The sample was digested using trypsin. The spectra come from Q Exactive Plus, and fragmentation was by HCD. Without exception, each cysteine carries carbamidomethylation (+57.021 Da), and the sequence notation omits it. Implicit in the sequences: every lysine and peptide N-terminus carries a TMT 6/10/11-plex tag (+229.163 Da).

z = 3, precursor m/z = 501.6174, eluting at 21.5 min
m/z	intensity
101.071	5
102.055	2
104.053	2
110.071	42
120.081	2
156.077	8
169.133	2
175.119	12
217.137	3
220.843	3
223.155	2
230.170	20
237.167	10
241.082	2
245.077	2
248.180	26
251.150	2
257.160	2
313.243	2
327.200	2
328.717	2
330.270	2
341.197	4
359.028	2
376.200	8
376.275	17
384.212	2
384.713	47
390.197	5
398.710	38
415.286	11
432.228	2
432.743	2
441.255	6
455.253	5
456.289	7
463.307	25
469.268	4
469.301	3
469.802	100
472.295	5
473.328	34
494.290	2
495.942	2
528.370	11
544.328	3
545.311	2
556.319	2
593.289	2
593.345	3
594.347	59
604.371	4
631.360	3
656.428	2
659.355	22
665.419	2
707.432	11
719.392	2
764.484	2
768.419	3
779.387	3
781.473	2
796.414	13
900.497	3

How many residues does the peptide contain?
It contains 9 residues.

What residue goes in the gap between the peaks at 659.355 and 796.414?
Taking the difference yields 137.059, in agreement with histidine (H), residue mass 137.059.

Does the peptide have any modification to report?
No modification to report.

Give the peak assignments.
104.053 is immonium M, 110.071 is immonium H, 223.155 is y2-H2O++, 230.170 is whole tag, 376.275 is y1, 390.197 is b5-NH3++, 398.710 is b5++, 432.228 is b2, 455.253 is b6++, 463.307 is y2, 495.942 is prec-NH3+++, 545.311 is b3, 594.347 is y3, 631.360 is a4, 659.355 is b4, 707.432 is y4, 768.419 is a5, 779.387 is b5-NH3, 796.414 is b5

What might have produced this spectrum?
  DSLNHIMSK (confidence 99%)